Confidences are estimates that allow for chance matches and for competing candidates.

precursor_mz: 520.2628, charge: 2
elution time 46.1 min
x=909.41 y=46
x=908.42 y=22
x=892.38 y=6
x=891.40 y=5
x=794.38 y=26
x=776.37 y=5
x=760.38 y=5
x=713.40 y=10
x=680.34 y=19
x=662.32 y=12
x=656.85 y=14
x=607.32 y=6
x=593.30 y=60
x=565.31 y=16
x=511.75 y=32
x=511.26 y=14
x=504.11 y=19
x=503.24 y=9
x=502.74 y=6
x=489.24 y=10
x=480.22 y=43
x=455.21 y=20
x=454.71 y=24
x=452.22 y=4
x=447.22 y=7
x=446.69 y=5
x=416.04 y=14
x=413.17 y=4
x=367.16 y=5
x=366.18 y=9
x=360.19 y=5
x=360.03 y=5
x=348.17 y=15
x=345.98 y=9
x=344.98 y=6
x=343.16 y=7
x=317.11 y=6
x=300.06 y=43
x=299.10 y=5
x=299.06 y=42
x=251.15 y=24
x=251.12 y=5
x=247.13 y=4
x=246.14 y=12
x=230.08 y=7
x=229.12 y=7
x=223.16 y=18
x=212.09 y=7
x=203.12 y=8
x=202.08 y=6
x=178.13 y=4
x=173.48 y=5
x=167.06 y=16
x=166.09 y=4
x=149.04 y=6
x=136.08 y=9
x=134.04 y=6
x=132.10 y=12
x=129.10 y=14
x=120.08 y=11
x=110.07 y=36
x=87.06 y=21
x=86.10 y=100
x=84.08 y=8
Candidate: HLDNISNNL
Certainty: very high, 99%
Runners-up: none
Modified residues: none
Monoisotopic mass: 1038.5094 Da
Precursor mass error: +1.6 ppm
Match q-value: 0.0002
Species: Homo sapiens
Precursor neutral mass: 1038.511 Da
Residues the ladder does not order: H1-L2
Ions assigned: 132.10 y1, 246.14 y2, 360.19 y3, 447.22 y4, 251.15 b2, 366.18 b3, 480.22 b4, 593.30 b5, 680.34 b6, 794.38 b7, 908.42 b8, 454.71 b8²⁺, 229.12 y2-NH3, 343.16 y3-NH3, 348.17 b3-H2O, 662.32 b6-H2O, 776.37 b7-H2O, 891.40 b8-NH3, 223.16 a2, 452.22 a4, 565.31 a5, 511.26 p-H2O²⁺, 511.75 p-NH3²⁺, 202.08 int. SN, 230.08 int. DN, 86.10 L/I immonium, 87.06 N immonium, 110.07 H immonium

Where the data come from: Taxon: Homo sapiens. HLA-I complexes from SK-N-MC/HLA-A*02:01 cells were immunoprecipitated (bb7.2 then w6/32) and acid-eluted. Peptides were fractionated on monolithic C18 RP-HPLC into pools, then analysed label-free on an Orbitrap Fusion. Experimental condition: run type: fraction series; strain: SK-N-MC expressing HLA-A*02:01; material: cells; health: Ewing sarcoma; treatment: interferon gamma; dose: 100 IU/mL; time: 24 h; extract: HLA class I peptides (bb7.2 immunoprecipitation); fraction: 5. Undigested sample; no protease applied. How were the spectra acquired? On Orbitrap Fusion, using HCD.